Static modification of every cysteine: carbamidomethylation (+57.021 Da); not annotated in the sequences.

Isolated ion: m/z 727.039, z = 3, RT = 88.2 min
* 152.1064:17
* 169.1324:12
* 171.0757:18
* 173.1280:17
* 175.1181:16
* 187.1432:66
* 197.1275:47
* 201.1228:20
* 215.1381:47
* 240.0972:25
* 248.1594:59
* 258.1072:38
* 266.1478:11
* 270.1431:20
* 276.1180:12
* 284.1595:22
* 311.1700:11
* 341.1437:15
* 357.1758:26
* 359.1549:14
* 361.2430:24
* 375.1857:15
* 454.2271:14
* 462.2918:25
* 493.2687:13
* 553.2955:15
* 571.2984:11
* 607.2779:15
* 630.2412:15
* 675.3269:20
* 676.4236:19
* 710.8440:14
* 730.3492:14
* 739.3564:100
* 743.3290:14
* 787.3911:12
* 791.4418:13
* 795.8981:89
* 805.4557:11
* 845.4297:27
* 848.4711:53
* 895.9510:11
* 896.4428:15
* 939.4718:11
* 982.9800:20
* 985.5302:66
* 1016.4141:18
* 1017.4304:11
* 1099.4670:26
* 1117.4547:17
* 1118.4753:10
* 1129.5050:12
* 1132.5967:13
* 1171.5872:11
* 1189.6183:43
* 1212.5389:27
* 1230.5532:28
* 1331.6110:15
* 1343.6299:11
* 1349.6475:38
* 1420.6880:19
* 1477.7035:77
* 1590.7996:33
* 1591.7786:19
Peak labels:
  739.36 y14 2+
  795.90 y15 2+
  1477.70 y14
  985.53 y9
  187.14 a2
  248.16 y2
  848.47 y8
  197.13 b2-H2O
  215.14 b2
  1189.62 y11
  258.11 int TSS-H2O
  1349.65 y12
  1590.80 y15
  845.43 y16 2+
  462.29 y4
  361.24 y3
  284.16 b3-H2O
  201.12 int TV
  675.33 y12 2+
  982.98 y19 2+
  1420.69 y13
  676.42 y6
  173.13 int TV-CO
  375.19 int SSTV
  730.35 y14-H2O 2+
  710.84 y13 2+
  493.27 y9 2+
  791.44 y7
  1132.60 y10
  276.12 int TSS
  787.39 y15-NH3 2+
  895.95 y17 2+
  939.47 y18 2+
Top hit: LTSSTVLGACGFHGDTLTLTK
Chance of being right: 0.99
Formula: C94H155N25O32S
Calculated mass: 2178.0991 Da
Share of listed intensity explained: 69%
Bonds covered: 17 of 20

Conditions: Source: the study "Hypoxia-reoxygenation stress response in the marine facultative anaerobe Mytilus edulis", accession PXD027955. Source species: Mytilus edulis. The sample: material: digestive gland mitochondria; extract: phosphoprotein enrichment; treatment: hypoxia-reoxygenation (10 min anoxia, 15 min reoxygenation). The digestion used trypsin. These spectra were measured on Q Exactive.